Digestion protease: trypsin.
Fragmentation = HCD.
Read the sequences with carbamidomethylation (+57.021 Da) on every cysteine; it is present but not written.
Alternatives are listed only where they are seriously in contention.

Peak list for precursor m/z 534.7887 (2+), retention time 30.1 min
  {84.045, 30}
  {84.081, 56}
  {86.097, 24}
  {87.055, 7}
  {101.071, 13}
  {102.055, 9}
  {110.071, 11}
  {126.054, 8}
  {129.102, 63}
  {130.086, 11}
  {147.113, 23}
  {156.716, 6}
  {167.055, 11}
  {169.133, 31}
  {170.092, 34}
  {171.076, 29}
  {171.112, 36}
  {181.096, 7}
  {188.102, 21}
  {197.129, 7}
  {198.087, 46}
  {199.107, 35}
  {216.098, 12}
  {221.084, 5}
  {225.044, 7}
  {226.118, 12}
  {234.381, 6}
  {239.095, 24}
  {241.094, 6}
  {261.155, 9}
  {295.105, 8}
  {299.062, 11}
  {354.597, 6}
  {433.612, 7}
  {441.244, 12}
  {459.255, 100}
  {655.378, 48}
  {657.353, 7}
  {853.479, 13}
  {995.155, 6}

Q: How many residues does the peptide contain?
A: 10 residues in total.

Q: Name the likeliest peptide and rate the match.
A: QSPTPVPTNK - very high, 99%

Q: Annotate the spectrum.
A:
- Q-NH3 immonium, 84.045
- K-NH3 immonium, 84.081
- N immonium, 87.055
- a1, 101.071
- y1-H2O, 129.102
- y1-NH3, 130.086
- y1, 147.113
- a2, 188.102
- b2-H2O, 198.087
- b2, 216.098
- y2, 261.155
- y4-H2O, 441.244
- y4, 459.255
- y6, 655.378
- y8, 853.479

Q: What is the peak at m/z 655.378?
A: The m/z 655.378 peak is y6, meaning the last 6 residues (PVPTNK), charge 1+.

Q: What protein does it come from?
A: Centrosomal protein of 290 kDa (CEP290, O15078), residues 1609 to 1618.

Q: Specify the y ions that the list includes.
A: y1, y2, y4, y6 and y8.